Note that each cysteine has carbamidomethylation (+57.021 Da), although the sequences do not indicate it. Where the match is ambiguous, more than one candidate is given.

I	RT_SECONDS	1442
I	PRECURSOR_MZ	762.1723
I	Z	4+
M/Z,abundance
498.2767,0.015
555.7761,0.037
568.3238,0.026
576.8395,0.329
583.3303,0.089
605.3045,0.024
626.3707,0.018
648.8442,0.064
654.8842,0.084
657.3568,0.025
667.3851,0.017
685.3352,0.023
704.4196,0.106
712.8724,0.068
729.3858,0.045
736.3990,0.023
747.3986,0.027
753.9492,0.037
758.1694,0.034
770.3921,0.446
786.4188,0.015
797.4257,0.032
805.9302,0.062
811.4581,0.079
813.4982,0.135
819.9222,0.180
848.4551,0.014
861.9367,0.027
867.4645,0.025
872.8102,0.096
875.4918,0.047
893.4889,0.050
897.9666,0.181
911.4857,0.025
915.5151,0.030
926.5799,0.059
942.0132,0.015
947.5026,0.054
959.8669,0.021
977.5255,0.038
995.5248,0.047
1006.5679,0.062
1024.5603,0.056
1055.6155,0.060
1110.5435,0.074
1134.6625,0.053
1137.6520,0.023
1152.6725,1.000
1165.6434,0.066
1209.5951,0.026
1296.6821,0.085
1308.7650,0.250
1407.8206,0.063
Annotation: y10-NH3²⁺ at 568.3238 | y10²⁺ at 576.8395 | b11²⁺ at 583.3303 | y11²⁺ at 626.3707 | b12²⁺ at 648.8442 | y12²⁺ at 654.8842 | int(PRTQAL) at 667.3851 | y13²⁺ at 704.4196 | b13²⁺ at 712.8724 | y14²⁺ at 753.9492 | b14²⁺ at 770.3921 | y15²⁺ at 811.4581 | y7 at 813.4982 | b15²⁺ at 819.9222 | y24³⁺ at 872.8102 | y16²⁺ at 875.4918 | b17²⁺ at 897.9666 | y25³⁺ at 915.5151 | y8 at 926.5799 | b18²⁺ at 947.5026 | y9 at 1055.6155 | y10-H2O at 1134.6625 | a11 at 1137.6520 | y10 at 1152.6725 | b11 at 1165.6434 | b12 at 1296.6821 | y12 at 1308.7650 | y13 at 1407.8206
Likeliest peptide: GIMKPRPVSQAMQDVVGVPEIPRTQALK
Est. probability: 90%
Lower-ranked matches: none
Modified residues: none; Elemental formula: C133H229N39O38S2; Calculated monoisotopic mass: 3044.6627 Da; Mass error: -0.9 ppm; Precursor neutral mass: 3044.660 Da; Residues the ladder does not order: G1-M3, P5-A11, P22-K28

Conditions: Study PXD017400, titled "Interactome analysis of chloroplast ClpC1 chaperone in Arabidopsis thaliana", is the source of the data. The sample comes from Arabidopsis thaliana. Recorded for this sample: material: rosette leaf, StrepTactin affinity eluate. Peptides were generated by digestion with trypsin. The instrument used was Q Exactive.